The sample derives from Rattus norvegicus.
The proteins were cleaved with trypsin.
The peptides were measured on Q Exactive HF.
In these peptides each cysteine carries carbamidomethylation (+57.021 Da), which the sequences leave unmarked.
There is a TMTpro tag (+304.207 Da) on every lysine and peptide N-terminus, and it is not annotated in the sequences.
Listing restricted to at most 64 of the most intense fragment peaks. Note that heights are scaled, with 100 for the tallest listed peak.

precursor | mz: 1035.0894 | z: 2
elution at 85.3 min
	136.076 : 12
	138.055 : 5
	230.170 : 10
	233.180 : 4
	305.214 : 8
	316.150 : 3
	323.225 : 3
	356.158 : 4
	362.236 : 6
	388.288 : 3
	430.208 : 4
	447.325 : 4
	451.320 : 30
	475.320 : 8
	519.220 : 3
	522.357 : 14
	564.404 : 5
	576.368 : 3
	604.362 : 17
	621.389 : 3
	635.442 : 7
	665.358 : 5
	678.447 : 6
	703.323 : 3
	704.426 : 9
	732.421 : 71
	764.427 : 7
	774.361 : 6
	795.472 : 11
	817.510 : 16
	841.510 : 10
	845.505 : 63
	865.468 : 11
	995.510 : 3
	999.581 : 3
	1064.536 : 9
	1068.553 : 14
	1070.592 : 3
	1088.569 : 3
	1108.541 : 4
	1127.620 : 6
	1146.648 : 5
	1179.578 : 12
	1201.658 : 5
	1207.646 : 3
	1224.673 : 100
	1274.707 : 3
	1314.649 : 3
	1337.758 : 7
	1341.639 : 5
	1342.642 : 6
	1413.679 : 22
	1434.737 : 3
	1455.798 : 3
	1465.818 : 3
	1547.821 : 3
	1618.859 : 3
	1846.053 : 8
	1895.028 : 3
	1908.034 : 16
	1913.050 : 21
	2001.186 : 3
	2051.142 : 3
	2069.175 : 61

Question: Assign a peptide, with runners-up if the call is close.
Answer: GLEQIPGFQCLAK
Confidence in the match: 0.99

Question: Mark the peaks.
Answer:
* 305.21 = tag ion
* 362.24 = b1
* 430.21 = internal-PGFQ
* 447.33 = a2
* 451.32 = y1
* 475.32 = b2
* 522.36 = y2
* 576.37 = a3
* 604.36 = b3
* 635.44 = y3
* 703.32 = internal-PGFQCL
* 704.43 = a4
* 732.42 = b4
* 795.47 = y4
* 817.51 = a5
* 845.51 = b5
* 999.58 = b7
* 1070.59 = y6
* 1127.62 = y7
* 1146.65 = b8
* 1207.65 = y8-NH3
* 1224.67 = y8
* 1274.71 = b9
* 1337.76 = y9
* 1434.74 = b10
* 1465.82 = y10
* 1547.82 = b11
* 1618.86 = b12
* 2069.18 = precursor

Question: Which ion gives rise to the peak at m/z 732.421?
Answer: m/z 732.421 is labelled b4, which refers to the first 4 residues (GLEQ), charge 1+.

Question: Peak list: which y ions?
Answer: y1, y2, y3, y4, y6, y7, y8, y9 and y10.

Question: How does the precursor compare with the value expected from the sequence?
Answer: The theoretical m/z is 1035.0891, which gives an error of +0.3 ppm.

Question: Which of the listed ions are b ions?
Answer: b1, b2, b3, b4, b5, b7, b8, b9, b10, b11 and b12.